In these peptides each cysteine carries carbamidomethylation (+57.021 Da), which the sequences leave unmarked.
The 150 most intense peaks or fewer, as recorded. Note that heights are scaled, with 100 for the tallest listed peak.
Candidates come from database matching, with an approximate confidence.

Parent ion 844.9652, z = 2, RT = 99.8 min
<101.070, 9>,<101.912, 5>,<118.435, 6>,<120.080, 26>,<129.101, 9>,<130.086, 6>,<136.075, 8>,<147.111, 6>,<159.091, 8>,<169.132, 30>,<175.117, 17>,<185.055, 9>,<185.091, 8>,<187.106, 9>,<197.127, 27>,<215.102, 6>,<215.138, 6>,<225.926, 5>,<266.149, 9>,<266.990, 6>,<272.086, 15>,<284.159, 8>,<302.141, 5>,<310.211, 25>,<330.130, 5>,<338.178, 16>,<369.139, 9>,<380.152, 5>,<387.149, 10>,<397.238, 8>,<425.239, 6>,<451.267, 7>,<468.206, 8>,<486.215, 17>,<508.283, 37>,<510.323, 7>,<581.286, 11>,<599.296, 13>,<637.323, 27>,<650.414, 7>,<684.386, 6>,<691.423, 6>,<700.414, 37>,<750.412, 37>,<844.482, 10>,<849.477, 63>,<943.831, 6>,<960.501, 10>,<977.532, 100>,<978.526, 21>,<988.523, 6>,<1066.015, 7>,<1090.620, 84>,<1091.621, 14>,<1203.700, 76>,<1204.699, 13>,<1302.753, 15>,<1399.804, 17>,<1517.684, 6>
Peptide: DSSPVLLQVLEGLYR [99%]
Chemical formula: C76H125N19O24; Monoisotopic mass: 1687.9145 Da; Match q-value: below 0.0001; Taxon: Marchantia polymorpha; Observed mass: 1687.916 Da; Order not fixed by the main ion series: D1-S3
What each peak is: 175.117 -> y1 | 338.178 -> y2 | 451.267 -> y3 | 508.283 -> y4 | 637.323 -> y5 | 750.412 -> y6 | 849.477 -> y7 | 425.239 -> y7²⁺ | 977.532 -> y8 | 1090.620 -> y9 | 1203.700 -> y10 | 1302.753 -> y11 | 1399.804 -> y12 | 700.414 -> y12²⁺ | 387.149 -> b4 | 486.215 -> b5 | 599.296 -> b6 | 960.501 -> y8-NH3 | 185.055 -> b2-H2O | 272.086 -> b3-H2O | 369.139 -> b4-H2O | 468.206 -> b5-H2O | 581.286 -> b6-H2O | 169.132 -> int(PV-CO) | 185.091 -> int(SP) | 197.127 -> int(PV) | 266.149 -> int(SPV-H2O) | 284.159 -> int(SPV) | 310.211 -> int(PVL) | 397.238 -> int(SPVL) | 650.414 -> int(PVLLQV) | 101.070 -> imm(Q) | 136.075 -> imm(Y) | 1091.621 -> y9 iso1 | 1204.699 -> y10 iso1

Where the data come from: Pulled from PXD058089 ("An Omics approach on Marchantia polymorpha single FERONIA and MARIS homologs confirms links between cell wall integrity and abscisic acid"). Organism(s): Marchantia polymorpha. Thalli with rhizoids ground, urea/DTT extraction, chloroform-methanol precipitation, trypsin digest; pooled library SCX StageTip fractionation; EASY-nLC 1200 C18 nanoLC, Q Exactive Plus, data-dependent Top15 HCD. Experimental condition: run type: fraction series; material: thallus with rhizoids; pooled conditions: Tak-1, Tak-2, Mpfer-1, Mpmri-1; extract: strong cation exchange fractionation; fraction: SCX fraction 8. The peptides result from digestion with trypsin. Spectra from Q Exactive Plus, fragmentation method HCD.